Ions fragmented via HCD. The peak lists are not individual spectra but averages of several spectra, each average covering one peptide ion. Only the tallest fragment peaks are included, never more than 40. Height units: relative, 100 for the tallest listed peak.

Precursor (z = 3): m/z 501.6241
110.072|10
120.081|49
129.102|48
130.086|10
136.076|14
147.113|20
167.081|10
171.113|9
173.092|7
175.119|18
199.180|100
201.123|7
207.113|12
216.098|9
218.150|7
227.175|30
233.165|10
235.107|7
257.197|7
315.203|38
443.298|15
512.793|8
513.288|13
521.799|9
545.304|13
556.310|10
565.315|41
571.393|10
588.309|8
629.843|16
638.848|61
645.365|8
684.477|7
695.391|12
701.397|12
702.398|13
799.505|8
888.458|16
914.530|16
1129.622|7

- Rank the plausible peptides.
  1) LLFSQDDIKKPAK, 0.99

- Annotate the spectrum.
  199.180 = a(2), 638.848 = y(11)^2, 120.081 = imm(F), 129.102 = y(1)-H2O, 565.315 = y(10)^2, 315.203 = y(3), 227.175 = b(2), 147.113 = y(1), 914.530 = y(8), 629.843 = y(11)-H2O^2, 443.298 = y(4), 513.288 = y(9)-NH3^2, 207.113 = FS-CO internal, 695.391 = y(12)^2, 571.393 = y(5), 130.086 = y(1)-NH3, 556.310 = y(10)-H2O^2, 521.799 = y(9)^2, 216.098 = SQ internal, 512.793 = y(9)-H2O^2, 799.505 = y(7), 235.107 = FS internal, 684.477 = y(6), 1129.622 = y(10), 218.150 = y(2), 257.197 = KK internal, 201.123 = y(2)-NH3

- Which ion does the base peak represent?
  The ion a(2) gives the peak at m/z 199.180; it corresponds to the first 2 residues (LL), charge 1+, minus CO.

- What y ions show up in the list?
  y1, y2, y3, y4, y5, y6, y7, y8, y9, y10, y11 and y12.

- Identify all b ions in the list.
  b2.